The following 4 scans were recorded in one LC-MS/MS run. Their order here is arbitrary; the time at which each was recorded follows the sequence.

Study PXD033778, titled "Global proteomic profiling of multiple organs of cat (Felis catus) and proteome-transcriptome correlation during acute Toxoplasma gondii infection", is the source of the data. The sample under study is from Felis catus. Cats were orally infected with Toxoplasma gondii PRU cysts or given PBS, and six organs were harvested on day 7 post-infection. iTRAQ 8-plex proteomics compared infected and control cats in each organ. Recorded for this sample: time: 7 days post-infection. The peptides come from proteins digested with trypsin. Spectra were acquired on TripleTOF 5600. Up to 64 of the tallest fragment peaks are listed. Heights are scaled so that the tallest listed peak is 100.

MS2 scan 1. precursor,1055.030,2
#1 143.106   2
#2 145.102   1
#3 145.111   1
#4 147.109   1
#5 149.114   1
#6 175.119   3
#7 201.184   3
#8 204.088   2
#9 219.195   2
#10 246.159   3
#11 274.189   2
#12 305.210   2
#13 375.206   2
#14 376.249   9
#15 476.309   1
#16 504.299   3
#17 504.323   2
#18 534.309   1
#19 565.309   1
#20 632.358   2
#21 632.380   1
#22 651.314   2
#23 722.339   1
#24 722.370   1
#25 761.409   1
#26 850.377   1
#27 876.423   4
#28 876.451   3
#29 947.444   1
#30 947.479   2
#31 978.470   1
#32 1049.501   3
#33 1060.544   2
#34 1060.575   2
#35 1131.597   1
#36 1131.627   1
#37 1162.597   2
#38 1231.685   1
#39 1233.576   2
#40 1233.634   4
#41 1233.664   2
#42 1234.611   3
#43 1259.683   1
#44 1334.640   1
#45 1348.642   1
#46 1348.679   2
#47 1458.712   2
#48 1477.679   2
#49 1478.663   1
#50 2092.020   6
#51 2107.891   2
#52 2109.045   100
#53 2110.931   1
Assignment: [iTRAQ8plex]-AQQEDALAQQAFEEAR
Certainty: 99%
Other possibilities: none
Interpreted peaks: {"175.119": "y1 +R", "246.159": "y2 +A", "375.206": "y3 +E", "651.314": "y5 +FE", "722.339": "y6 +A", "978.470": "y8 +QQ", "1049.501": "y9 +A", "1162.597": "y10 +L", "1233.634": "y11 +A", "1348.642": "y12 +D", "1477.679": "y13 +E", "376.249": "b1 +[iTRAQ8plex]-A", "504.299": "b2 +Q", "632.358": "b3 +Q", "761.409": "b4 +E", "876.423": "b5 +D", "947.479": "b6 +A", "1060.544": "b7 +L", "1131.597": "b8 +A", "476.309": "a2", "2109.045": "parent", "305.210": "whole tag"}
Recorded at 33.1 min

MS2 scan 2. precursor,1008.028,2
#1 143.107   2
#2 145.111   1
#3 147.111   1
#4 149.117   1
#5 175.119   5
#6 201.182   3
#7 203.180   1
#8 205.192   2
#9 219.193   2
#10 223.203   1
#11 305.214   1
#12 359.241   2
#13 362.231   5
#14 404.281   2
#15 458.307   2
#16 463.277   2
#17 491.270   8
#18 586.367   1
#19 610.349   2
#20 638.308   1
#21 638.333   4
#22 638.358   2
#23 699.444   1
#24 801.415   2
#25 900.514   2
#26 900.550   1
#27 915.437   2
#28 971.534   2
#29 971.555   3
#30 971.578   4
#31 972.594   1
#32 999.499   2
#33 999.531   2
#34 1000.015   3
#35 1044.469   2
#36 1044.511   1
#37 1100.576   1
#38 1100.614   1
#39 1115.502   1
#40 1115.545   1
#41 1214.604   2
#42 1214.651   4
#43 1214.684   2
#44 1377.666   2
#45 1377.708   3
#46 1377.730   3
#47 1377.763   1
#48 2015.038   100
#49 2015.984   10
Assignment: [iTRAQ8plex]-GEFYNEASNLQVAIR
Certainty: 99%
Other possibilities: none
Interpreted peaks: {"175.119": "y1 +R", "359.241": "y3 +AI", "458.307": "y4 +V", "586.367": "y5 +Q", "699.444": "y6 +L", "900.514": "y8 +SN", "971.555": "y9 +A", "1100.614": "y10 +E", "1214.651": "y11 +N", "1377.708": "y12 +Y", "362.231": "b1 +[iTRAQ8plex]-G", "491.270": "b2 +E", "638.333": "b3 +F", "801.415": "b4 +Y", "915.437": "b5 +N", "1044.511": "b6 +E", "1115.545": "b7 +A", "463.277": "a2", "610.349": "a3", "999.531": "parent-NH3++", "2015.038": "parent", "305.214": "whole tag"}
Recorded at 37.5 min

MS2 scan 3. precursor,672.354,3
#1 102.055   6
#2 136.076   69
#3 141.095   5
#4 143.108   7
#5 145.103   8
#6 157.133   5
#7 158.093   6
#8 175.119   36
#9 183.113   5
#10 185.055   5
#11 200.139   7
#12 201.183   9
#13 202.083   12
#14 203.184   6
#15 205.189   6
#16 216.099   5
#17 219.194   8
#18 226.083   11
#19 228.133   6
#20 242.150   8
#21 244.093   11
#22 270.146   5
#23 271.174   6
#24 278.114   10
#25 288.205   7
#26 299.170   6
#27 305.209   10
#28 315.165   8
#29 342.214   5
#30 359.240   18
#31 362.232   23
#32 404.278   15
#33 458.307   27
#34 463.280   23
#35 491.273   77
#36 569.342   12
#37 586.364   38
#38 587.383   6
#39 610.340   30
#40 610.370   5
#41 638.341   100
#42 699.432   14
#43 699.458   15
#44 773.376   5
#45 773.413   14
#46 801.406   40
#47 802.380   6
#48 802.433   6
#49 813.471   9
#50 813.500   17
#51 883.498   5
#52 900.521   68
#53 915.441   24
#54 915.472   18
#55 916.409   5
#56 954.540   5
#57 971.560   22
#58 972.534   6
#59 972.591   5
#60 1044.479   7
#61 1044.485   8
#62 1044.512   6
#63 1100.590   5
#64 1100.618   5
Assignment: [iTRAQ8plex]-GEFYNEASNLQVAIR
Certainty: 99%
Other possibilities: none
Interpreted peaks: {"175.119": "y1 +R", "288.205": "y2 +I", "359.240": "y3 +A", "458.307": "y4 +V", "586.364": "y5 +Q", "699.458": "y6 +L", "813.500": "y7 +N", "900.521": "y8 +S", "971.560": "y9 +A", "1100.618": "y10 +E", "362.232": "b1 +[iTRAQ8plex]-G", "491.273": "b2 +E", "638.341": "b3 +F", "801.406": "b4 +Y", "915.441": "b5 +N", "1044.485": "b6 +E", "158.093": "y1-NH3", "271.174": "y2-NH3", "342.214": "y3-NH3", "569.342": "y5-NH3", "883.498": "y8-NH3", "954.540": "y9-NH3", "463.280": "a2", "610.340": "a3", "773.413": "a4", "200.139": "int. NL-CO", "202.083": "int. SN", "216.099": "int. NE-CO", "226.083": "int. NE-H2O", "228.133": "int. NL", "242.150": "int. LQ", "244.093": "int. NE", "278.114": "int. YN", "299.170": "int. QVA", "315.165": "int. SNL", "102.055": "imm. E", "136.076": "imm. Y", "305.209": "whole tag"}
Recorded at 37.4 min

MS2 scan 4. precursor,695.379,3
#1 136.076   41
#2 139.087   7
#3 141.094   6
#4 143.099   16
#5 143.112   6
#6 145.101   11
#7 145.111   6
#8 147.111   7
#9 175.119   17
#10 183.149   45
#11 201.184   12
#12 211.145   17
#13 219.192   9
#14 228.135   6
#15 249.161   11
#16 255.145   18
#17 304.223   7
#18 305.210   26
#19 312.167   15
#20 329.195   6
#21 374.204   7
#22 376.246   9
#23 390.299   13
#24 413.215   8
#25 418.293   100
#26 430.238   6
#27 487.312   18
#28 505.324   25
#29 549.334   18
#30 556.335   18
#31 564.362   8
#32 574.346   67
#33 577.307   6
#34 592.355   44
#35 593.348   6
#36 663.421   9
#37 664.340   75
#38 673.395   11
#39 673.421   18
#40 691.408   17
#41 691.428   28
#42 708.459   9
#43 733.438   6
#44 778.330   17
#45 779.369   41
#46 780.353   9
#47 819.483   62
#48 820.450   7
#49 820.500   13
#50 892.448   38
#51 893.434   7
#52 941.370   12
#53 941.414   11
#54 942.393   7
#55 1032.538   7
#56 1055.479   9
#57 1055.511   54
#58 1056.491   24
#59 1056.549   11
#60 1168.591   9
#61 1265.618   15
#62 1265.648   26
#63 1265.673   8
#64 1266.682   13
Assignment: [iTRAQ8plex]-ISSVQPIYLDSFTGPR
Certainty: 99%
Other possibilities: none
Interpreted peaks: {"175.119": "y1 +R", "329.195": "y3 +GP", "430.238": "y4 +T", "577.307": "y5 +F", "664.340": "y6 +S", "779.369": "y7 +D", "892.448": "y8 +L", "1055.511": "y9 +Y", "1168.591": "y10 +I", "1265.648": "y11 +P", "418.293": "b1 +[iTRAQ8plex]-I", "505.324": "b2 +S", "592.355": "b3 +S", "691.428": "b4 +V", "819.483": "b5 +Q", "255.145": "y2-NH3", "312.167": "y3-NH3", "413.215": "y4-NH3", "487.312": "b2-H2O", "574.346": "b3-H2O", "673.421": "b4-H2O", "390.299": "a1", "564.362": "a3", "183.149": "int. PI-CO", "211.145": "int. PI", "228.135": "int. VQ", "374.204": "int. PIY", "136.076": "imm. Y", "305.210": "whole tag"}
Recorded at 42.7 min